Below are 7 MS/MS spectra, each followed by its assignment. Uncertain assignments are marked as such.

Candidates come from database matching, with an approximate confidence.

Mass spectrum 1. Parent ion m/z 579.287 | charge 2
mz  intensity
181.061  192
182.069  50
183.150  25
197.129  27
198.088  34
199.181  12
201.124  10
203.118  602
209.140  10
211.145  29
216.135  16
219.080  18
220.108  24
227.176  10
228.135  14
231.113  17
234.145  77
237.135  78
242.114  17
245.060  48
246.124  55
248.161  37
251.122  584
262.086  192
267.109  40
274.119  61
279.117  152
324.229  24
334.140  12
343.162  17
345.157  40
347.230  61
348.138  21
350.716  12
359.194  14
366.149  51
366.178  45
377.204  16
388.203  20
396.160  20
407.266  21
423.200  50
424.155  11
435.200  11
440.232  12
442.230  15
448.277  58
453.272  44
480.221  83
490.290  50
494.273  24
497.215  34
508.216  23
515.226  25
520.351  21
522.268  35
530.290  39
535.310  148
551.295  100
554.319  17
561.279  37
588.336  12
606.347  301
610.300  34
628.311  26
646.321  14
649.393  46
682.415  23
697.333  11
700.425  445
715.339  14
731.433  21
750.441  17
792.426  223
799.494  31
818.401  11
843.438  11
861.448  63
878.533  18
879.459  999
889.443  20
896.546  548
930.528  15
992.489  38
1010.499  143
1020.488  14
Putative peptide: FMSWASTLSK (confidence 99%)
From protein: Nucleoporin NUP82 (NUP82, P40368)
Peptide ends: one end was not made by the enzyme
Marked peaks: y2 +SK 234.145 | y3 +L 347.230 | y4 +T 448.277 | y5 +S 535.310 | y6 +A 606.347 | y7 +W 792.426 | y8 +S 879.459 | y8^2 440.232 | y9 +M 1010.499 | b2 +FM 279.117 | b3 +S 366.149 | y2-H2O 216.135 | y6-H2O 588.336 | y7-NH3^2 388.203 | y8-H2O 861.448 | y9-H2O 992.489 | b3-H2O 348.138 | a2 251.122 | int(LS) 201.124 | int(MS) 219.080 | int(SW-CO) 246.124 | int(SW) 274.119 | int(SWA) 345.157

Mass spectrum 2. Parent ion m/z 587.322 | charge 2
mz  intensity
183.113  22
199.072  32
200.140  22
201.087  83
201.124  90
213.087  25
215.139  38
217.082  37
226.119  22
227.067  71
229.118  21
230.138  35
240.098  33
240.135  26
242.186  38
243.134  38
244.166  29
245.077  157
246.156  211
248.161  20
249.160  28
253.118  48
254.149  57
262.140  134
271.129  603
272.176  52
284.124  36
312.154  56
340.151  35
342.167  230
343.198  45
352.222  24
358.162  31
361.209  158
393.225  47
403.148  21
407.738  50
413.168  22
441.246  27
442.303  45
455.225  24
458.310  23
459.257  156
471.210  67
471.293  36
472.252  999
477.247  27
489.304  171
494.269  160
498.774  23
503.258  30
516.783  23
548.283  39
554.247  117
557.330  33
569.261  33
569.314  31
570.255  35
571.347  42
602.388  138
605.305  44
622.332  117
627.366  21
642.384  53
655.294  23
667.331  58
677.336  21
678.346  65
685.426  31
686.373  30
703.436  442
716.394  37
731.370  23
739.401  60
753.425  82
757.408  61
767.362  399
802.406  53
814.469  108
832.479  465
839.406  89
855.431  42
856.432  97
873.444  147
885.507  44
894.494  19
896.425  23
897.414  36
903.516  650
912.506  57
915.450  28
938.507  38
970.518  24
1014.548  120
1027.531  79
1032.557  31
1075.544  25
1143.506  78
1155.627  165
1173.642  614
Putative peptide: [Formyl]-IEAETIKVDK (confidence 90%)
From protein: Nucleoporin NUP82 (NUP82, P40368)
Marked peaks: y2 +DK 262.140 | y3 +V 361.209 | y4 +K 489.304 | y5 +I 602.388 | y6 +T 703.436 | y6^2 352.222 | y7 +E 832.479 | y8 +A 903.516 | y9 +E 1032.557 | y9^2 516.783 | b2 +[Formyl]-IE 271.129 | b3 +A 342.167 | b4 +E 471.210 | b8 912.506 | b9 +D 1027.531 | y3-H2O 343.198 | y4-H2O 471.293 | y6-H2O 685.426 | y7-H2O 814.469 | y7-H2O^2 407.738 | y8-H2O 885.507 | y9-H2O 1014.548 | b2-H2O 253.118 | b5-H2O 554.247 | b6-H2O 667.331 | b8-H2O 894.494 | a2 243.134 | precursor 1173.642 | int(EA) 201.087 | int(TI) 215.139 | int(IK) 242.186 | int(TIKV) 442.303

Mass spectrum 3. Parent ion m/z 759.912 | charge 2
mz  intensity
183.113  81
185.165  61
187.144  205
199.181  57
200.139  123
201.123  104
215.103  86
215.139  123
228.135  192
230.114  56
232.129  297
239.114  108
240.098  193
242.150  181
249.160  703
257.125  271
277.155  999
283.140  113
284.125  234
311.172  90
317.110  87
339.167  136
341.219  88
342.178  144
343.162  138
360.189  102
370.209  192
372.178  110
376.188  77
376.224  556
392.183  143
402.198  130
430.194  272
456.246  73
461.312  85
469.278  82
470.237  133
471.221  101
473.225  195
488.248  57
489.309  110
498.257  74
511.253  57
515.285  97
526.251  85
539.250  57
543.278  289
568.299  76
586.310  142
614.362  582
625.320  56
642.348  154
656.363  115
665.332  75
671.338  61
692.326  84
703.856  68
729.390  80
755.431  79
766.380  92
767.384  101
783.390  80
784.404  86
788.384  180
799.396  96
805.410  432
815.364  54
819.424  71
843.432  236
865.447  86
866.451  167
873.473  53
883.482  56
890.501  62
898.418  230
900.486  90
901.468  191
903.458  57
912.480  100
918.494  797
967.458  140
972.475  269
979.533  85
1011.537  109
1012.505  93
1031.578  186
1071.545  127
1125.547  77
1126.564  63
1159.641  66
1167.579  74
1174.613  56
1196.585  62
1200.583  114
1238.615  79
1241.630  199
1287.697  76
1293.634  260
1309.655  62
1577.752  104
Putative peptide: LYVISDNIIQQVN (confidence 99%)
From protein: Nucleoporin NUP82 (NUP82, P40368)
Peptide ends: one end was not made by the enzyme
Marked peaks: y2 +VN 232.129 | y3 +Q 360.189 | y4 +Q 488.248 | b2 +LY 277.155 | b3 +V 376.224 | b4 +I 489.309 | b7 +SDN 805.410 | b8 +I 918.494 | b9 +I 1031.578 | b10 +Q 1159.641 | b11 +Q 1287.697 | y2-NH3 215.103 | y3-H2O 342.178 | y3-NH3 343.162 | y4-H2O 470.237 | y4-NH3 471.221 | y9-H2O 1012.505 | b7-NH3 788.384 | b8-H2O 900.486 | b8-NH3 901.468 | a2 249.160 | a4 461.312 | a8 890.501 | int(SDN) 317.110 | int(NII) 341.219 | int(IQQ) 370.209 | int(ISDN) 430.194 | int(DNII) 456.246 | int(NIIQ) 469.278

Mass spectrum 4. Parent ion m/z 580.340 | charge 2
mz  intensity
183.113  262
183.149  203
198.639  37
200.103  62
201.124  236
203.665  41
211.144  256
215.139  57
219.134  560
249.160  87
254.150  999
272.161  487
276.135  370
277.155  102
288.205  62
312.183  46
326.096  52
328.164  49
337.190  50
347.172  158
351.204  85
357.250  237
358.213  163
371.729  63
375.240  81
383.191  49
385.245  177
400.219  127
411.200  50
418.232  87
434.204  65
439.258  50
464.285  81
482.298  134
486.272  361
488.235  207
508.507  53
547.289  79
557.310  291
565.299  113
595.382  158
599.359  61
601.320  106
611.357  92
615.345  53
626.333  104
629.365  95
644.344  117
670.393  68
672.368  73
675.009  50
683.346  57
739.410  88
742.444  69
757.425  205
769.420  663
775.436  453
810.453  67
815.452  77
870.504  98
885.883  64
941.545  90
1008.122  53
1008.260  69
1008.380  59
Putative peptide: LSALPIFQASL (confidence 99%)
From protein: Nucleoporin NUP82 (NUP82, P40368)
Peptide ends: one end was not made by the enzyme
Marked peaks: y2 +SL 219.134 | y4 +QA 418.232 | y5 +F 565.299 | y7 +PI 775.436 | b2 +LS 201.124 | b3 +A 272.161 | b4 +L 385.245 | b5 +P 482.298 | b6 +I 595.382 | b7 +F 742.444 | b8 +Q 870.504 | b9 +A 941.545 | y4-H2O 400.219 | y5-H2O 547.289 | y7-H2O 757.425 | b2-H2O 183.113 | b3-H2O 254.150 | b5-H2O 464.285 | a4 357.250 | int(LP-CO) 183.149 | int(QA) 200.103 | int(LP) 211.144 | int(FQ) 276.135 | int(FQA) 347.172 | int(PIF) 358.213 | int(FQAS) 434.204 | int(PIFQ) 486.272 | int(PIFQA) 557.310 | int(PIFQAS) 644.344

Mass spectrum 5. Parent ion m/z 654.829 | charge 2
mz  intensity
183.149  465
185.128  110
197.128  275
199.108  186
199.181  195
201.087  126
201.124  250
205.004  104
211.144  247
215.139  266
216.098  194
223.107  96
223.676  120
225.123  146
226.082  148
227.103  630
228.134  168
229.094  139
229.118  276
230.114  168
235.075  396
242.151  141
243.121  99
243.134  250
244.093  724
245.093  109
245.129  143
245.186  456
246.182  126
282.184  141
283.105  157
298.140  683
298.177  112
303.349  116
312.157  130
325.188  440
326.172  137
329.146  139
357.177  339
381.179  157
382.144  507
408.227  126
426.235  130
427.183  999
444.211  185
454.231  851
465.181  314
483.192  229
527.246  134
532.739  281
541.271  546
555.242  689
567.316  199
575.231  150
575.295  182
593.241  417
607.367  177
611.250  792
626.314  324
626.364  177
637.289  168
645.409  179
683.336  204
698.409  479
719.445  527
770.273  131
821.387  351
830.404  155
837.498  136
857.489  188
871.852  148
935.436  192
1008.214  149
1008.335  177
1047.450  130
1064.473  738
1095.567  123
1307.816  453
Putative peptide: M[Oxidation]SFTQPINEIL (confidence 99%)
From protein: Nucleoporin NUP82 (NUP82, P40368)
Peptide ends: one end was not made by the enzyme
Marked peaks: y2 +IL 245.186 | y6 698.409 | b2 +M[Oxidation]S 235.075 | b3 +F 382.144 | b4 +T 483.192 | b5 +Q 611.250 | b7 +PI 821.387 | b8 +N 935.436 | b9 +E 1064.473 | b4-H2O 465.181 | b5-H2O 593.241 | b9-NH3 1047.450 | int(PIN) 325.188 | int(INE) 357.177 | int(PINE) 454.231 | int(PINEI) 567.316

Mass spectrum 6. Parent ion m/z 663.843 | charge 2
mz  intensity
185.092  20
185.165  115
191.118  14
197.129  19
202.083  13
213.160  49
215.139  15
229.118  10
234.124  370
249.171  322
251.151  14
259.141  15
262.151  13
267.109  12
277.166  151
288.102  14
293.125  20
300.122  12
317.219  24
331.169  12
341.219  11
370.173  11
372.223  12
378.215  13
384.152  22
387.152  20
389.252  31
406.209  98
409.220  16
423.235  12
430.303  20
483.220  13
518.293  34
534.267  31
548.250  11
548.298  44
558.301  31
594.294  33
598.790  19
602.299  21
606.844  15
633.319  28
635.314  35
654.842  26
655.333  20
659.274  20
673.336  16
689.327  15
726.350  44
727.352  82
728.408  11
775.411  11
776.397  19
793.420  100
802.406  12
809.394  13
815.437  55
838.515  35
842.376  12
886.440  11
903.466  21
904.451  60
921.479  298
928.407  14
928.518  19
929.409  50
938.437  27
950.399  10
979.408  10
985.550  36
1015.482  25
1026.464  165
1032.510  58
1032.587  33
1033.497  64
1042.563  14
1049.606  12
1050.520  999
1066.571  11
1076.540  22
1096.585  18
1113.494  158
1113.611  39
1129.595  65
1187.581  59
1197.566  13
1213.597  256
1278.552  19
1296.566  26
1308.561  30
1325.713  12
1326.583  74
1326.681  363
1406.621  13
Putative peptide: [Delta:H(2)C(2)]-IHEQQFELTR (confidence 80%)
Marked peaks: y3 +LTR 389.252 | y4 +E 518.293 | y6 +QF 793.420 | y7 +Q 921.479 | y8 +E 1050.520 | y9 +H 1187.581 | y9^2 594.294 | b2 +[Delta:H(2)C(2)]-IH 277.166 | b3 +E 406.209 | b4 +Q 534.267 | b6 +QF 809.394 | b7 +E 938.437 | y2-NH3 259.141 | y3-NH3 372.223 | y6-H2O 775.411 | y6-NH3 776.397 | y7-H2O 903.466 | y7-NH3 904.451 | y8-H2O 1032.510 | a2 249.171 | a3 378.215 | precursor-H2O^2 654.842 | precursor-NH3^2 655.333 | precursor 1326.681 | int(LT-H2O) 197.129 | int(LT) 215.139 | int(HE) 267.109

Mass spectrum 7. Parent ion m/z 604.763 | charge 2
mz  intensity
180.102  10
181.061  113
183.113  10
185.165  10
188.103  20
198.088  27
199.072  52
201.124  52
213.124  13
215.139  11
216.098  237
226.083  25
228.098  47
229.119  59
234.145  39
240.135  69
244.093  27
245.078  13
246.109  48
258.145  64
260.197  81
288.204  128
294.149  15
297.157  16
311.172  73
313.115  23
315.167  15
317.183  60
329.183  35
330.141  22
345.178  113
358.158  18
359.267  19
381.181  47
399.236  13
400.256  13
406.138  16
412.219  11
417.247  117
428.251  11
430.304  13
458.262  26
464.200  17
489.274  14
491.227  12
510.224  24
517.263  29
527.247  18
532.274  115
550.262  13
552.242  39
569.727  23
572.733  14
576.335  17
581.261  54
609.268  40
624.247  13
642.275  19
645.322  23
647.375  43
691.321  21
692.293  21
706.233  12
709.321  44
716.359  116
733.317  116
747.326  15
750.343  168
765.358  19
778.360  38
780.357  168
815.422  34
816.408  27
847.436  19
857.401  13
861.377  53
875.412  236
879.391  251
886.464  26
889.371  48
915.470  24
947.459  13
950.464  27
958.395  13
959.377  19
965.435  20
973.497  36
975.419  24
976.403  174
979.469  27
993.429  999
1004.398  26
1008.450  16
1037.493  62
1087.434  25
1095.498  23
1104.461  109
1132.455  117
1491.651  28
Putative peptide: SQNEW[Dioxidation]DELR (confidence 90%)
From protein: Nucleoporin NUP82 (NUP82, P40368)
Marked peaks: y2 +LR 288.204 | y3 +E 417.247 | y4 +D 532.274 | y5 +W[Dioxidation] 750.343 | y6 +E 879.391 | y7 +N 993.429 | b2 +SQ 216.098 | b3 +N 330.141 | y3-H2O 399.236 | y5-NH3 733.317 | y6-H2O 861.377 | y7-H2O 975.419 | y7-NH3 976.403 | y8-NH3 1104.461 | y8-H2O^2 552.242 | b2-H2O 198.088 | b2-NH3 199.072 | b3-NH3 313.115 | a2 188.103 | int(NE-H2O) 226.083 | int(NE) 244.093 | int(DE) 245.078

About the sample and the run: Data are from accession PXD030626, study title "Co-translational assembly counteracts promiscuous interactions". In terms of species, the sample is from Saccharomyces cerevisiae. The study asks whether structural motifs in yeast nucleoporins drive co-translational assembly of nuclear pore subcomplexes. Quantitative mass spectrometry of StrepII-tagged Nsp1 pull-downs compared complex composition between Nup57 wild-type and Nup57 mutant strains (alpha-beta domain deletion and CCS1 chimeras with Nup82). Enzyme: trypsin. Mass spectrometer: Orbitrap Fusion Lumos. Fragments with a clear isotope pattern were recalculated as singly charged ions.